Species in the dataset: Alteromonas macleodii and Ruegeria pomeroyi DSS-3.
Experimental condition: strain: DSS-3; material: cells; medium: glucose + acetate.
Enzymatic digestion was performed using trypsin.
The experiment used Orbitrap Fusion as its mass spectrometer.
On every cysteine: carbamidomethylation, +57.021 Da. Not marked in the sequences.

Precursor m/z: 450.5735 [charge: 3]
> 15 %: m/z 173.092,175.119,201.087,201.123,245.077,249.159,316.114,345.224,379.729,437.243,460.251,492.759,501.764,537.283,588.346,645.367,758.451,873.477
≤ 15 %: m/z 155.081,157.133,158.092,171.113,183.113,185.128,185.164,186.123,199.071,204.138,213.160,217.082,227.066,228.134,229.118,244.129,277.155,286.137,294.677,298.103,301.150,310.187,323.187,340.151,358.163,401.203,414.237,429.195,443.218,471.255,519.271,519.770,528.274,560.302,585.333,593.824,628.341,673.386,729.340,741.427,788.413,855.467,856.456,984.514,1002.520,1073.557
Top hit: YLAEDLGKDGIR [near certain, 99%]
Calculated mass: 1348.6987 Da
Error: -0.0 ppm
Matched intensity: 94%
Source protein: Enoyl-[acyl-carrier-protein] reductase [NADH] (fabI-2, Q5LRI6)
Position in protein: 173-184
Neutral mass: 1348.699 Da
Residues the ladder does not order: G10-I11
Ions assigned: y6 645.367; a2 249.159; y3 345.224; internal AED 316.114; y10++ 537.283; y8 873.477; internal AE-CO 173.092; y7 758.451; y4 460.251; internal AE 201.087; y7++ 379.729; y8++ 437.243; y1 175.119; internal DL-CO 201.123; y9-H2O++ 492.759; y5 588.346; y9++ 501.764; internal ED 245.077; internal LA 185.128; y9 1002.520; internal LA-CO 157.133; b2 277.155; y6++ 323.187; y11++ 593.824; internal GK 186.123; internal ED-H2O 227.066; internal LAED 429.195; internal DL 229.118; y6-NH3 628.341; y10 1073.557; y1-NH3 158.092; internal DLGK 414.237; y8-NH3 856.456; internal KD 244.129; y5++ 294.677; y10-H2O++ 528.274; y9-H2O 984.514; internal AED-H2O 298.103; internal DLG 286.137; internal EDL-H2O 340.151; internal LG 171.113; internal GKD 301.150; y7-NH3 741.427; y8-H2O 855.467; internal EDL 358.163; internal ED-CO 217.082